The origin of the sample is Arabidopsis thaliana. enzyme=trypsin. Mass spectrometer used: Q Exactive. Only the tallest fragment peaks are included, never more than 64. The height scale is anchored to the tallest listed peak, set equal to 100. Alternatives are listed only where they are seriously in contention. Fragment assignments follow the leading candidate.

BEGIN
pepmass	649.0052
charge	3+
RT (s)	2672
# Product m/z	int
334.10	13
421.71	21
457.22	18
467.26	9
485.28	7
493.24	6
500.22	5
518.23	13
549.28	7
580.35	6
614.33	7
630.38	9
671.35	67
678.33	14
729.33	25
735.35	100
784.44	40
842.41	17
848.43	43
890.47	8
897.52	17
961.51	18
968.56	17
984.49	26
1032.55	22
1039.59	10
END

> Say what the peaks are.
* 549.28 = y5
* 678.33 = y6 +E
* 735.35 = y7 +G
* 848.43 = y8 +I
* 961.51 = y9 +L
* 1032.55 = y10 +A
* 518.23 = b5
* 729.33 = b7 +PN
* 842.41 = b8 +L
* 984.49 = b10 +AA
* 614.33 = y6-CH4SO
* 671.35 = y7-CH4SO
* 784.44 = y8-CH4SO
* 897.52 = y9-CH4SO
* 968.56 = y10-CH4SO
* 1039.59 = y11-CH4SO
* 500.22 = b5-H2O
* 467.26 = int. PNLAA
* 580.35 = int. PNLAAL

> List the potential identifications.
MSDIAPNLAALIGEM[Oxidation]VGAR (99%)

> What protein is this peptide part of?
Nucleolar protein 56 (AT9943_LOCUS4049, A0A7G2E185), residues 1380 to 1398; number of other genes with the same peptide: 4.